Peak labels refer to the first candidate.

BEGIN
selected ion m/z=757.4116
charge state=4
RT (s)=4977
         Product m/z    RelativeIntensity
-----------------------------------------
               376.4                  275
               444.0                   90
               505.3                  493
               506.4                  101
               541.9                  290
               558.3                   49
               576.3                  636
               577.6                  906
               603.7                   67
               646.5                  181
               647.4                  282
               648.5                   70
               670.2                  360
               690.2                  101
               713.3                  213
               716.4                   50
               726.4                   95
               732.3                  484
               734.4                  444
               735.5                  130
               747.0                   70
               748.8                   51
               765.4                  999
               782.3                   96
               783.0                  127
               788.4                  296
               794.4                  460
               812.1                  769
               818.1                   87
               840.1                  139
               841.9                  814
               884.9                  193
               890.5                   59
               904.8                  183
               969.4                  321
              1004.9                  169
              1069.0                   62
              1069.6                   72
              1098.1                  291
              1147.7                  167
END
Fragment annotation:
mz,ion
376.4,y1
505.3,y2
576.3,y3
647.4,y4
734.4,y5
890.5,y7
732.3,y12 2+
444.0,b4 2+
541.9,b6 2+
577.6,b7 2+
690.2,b9 2+
747.0,b10 2+
840.1,b12 2+
904.8,b13 2+
969.4,b14 2+
1004.9,b15 2+
1069.0,b16 2+
1098.1,b17 2+
558.3,y3-H2O
716.4,y5-H2O
506.4,y2 isotope
648.5,y4 isotope
735.5,y5 isotope
Best hit: (tmt)-K(tmt)AVEPVAPQNADEEAEGVSAAEK(tmt)
Confidence: 99%
Modifications: a TMT 6/10/11-plex tag on the N-terminus, a TMT 6/10/11-plex tag on K1 and a TMT 6/10/11-plex tag on K23; Elemental formula: C122[13C]12H219N30[15N]3O45; Intensity explained: 53%; Bond coverage: 17 of 22; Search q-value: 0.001; From protein: Methionine aminopeptidase 2 (PAPYR_4890, A0ABQ8UIP8); Protein positions: 11-33; Neutral mass: 3025.617 Da; Order not fixed by the main ion series: K1-E4, P5-V6, P8-Q9

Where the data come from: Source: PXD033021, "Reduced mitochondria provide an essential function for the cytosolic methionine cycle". The sample under study is from Paratrimastix pyriformis. Conditions of this sample: material: cells; tmt channels: differential centrifugation subcellular fractions (LOPIT). Digestion: trypsin. Instrument used: Orbitrap Fusion. Fragmentation used: CID. MS2 resolution: low (0.5 m/z tolerance).